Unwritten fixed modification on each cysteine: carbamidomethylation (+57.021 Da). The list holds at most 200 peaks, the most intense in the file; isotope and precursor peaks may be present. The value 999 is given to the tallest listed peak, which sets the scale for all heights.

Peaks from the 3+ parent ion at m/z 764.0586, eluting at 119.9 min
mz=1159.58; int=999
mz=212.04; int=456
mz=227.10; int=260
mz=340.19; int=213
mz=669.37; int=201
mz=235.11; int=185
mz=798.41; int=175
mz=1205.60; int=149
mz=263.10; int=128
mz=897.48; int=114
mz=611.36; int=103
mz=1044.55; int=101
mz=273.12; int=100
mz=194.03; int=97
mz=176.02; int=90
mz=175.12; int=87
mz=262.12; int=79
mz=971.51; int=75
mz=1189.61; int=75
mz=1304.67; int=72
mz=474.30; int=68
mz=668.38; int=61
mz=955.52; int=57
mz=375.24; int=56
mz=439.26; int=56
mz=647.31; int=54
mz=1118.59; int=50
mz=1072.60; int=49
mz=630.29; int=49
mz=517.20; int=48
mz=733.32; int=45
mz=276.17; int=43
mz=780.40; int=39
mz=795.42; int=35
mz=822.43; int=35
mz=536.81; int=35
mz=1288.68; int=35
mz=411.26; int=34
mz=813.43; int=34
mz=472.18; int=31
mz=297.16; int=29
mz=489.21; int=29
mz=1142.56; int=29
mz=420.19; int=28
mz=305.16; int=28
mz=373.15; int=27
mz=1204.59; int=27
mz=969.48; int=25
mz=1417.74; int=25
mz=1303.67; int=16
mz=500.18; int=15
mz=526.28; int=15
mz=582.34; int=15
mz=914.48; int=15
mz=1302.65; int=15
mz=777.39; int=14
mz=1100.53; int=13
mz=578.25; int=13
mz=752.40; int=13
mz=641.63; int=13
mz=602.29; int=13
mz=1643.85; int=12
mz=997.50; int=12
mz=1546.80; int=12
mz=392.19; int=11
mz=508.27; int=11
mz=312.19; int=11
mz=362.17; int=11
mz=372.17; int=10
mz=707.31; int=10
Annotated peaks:
175.12  y1
276.17  y2
375.24  y3
474.30  y4
611.36  y5
813.43  y6
914.48  y7
971.51  y8
1205.60  y10
1304.67  y11
1417.74  y12
1546.80  y13
1643.85  y14
822.43  y14++
273.12  b3
420.19  b4
647.31  b6
795.42  y6-H2O
517.20  b5-NH3
630.29  b6-NH3
392.19  a4
340.19  int LPE
439.26  int PEIV
526.28  int PEIVS
Peptide: SGQFNLPEIVSFGTW(+15.99)HVVTR
Chance of being right: 75%
Observed mass: 2289.154 Da

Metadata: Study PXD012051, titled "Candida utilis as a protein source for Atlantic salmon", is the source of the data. Species of origin: Salmo salar. Recorded for this sample: material: blood plasma. Peptides were generated by digestion with trypsin. Instrument: Q Exactive.